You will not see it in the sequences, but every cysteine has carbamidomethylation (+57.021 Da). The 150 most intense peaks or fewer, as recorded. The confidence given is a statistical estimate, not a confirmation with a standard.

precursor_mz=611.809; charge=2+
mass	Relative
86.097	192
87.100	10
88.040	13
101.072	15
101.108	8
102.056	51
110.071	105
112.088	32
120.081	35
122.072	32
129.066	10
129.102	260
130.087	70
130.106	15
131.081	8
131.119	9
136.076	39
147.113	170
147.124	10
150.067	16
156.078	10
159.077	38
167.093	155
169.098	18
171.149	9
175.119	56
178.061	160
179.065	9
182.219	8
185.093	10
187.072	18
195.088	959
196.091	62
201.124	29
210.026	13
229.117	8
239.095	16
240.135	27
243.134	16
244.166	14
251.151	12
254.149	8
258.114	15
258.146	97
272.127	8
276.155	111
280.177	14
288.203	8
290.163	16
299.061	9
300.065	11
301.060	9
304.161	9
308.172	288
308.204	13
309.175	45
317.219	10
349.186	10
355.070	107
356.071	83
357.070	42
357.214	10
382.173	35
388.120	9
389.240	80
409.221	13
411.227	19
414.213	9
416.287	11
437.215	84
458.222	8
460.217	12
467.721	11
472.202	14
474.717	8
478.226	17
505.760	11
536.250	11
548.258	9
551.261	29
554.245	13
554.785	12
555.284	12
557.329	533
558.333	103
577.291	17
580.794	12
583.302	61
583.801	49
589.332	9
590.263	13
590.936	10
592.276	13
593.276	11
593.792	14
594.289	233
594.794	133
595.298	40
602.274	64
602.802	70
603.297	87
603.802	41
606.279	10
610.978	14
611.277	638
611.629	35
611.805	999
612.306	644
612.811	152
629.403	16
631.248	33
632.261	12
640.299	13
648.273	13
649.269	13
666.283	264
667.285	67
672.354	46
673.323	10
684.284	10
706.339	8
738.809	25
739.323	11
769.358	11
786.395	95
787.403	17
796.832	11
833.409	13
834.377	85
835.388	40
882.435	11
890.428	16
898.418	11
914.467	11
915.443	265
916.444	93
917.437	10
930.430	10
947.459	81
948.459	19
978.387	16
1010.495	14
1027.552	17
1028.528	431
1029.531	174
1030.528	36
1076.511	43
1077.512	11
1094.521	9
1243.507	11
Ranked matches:
1. GHLENN[+0.9840]PALEK: confident
PTMs: deamidation on N6
Elemental formula: C52H83N15O19
Share of listed intensity explained: 73%
Peak assignments: 147.11 [y1]; 276.16 [y2]; 389.24 [y3]; 557.33 [y5]; 672.35 [y6]; 786.40 [y7]; 915.44 [y8]; 458.22 [y8²⁺]; 1028.53 [y9]; 583.30 [y10²⁺]; 195.09 [b2]; 308.17 [b3]; 437.22 [b4]; 551.26 [b5]; 666.28 [b6]; 382.17 [b7²⁺]; 834.38 [b8]; 947.46 [b9]; 1076.51 [b10]; 129.10 [y1-H2O]; 130.09 [y1-NH3]; 258.15 [y2-H2O]; 898.42 [y8-NH3]; 505.76 [y9-H2O²⁺]; 290.16 [b3-H2O]; 648.27 [b6-H2O]; 930.43 [b9-NH3]; 167.09 [a2]; 280.18 [a3]; 409.22 [a4]; 602.80 [p-H2O²⁺]; 603.30 [p-NH3²⁺]; 611.81 [p²⁺]; 169.10 [internal PA]; 243.13 [internal LE]; 251.15 [internal HL]; 411.23 [internal PALE]; 472.20 [internal LENN[+0.9840]]; 86.10 [imm(L/I)]; 101.11 [imm(K)]; 102.06 [imm(E)]; 110.07 [imm(H)]; 87.10 [imm(L/I) 13C]; 130.11 [y1-H2O 13C]; 196.09 [b2 13C]; 309.18 [b3 13C]; 558.33 [y5 13C]; 583.80 [y10²⁺ 13C]; 603.80 [p-NH3²⁺ 13C]; 612.31 [p²⁺ 13C]; 612.81 [p²⁺ 13C2]; 667.29 [b6 13C]; 787.40 [y7 13C]; 916.44 [y8 13C]; 948.46 [b9 13C]; 1029.53 [y9 13C]; 1030.53 [y9 13C2]; 1077.51 [b10 13C]

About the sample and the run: Source organism: Homo sapiens. Recorded for this sample: material: glioblastoma cell line cells. Fragmentation by HCD.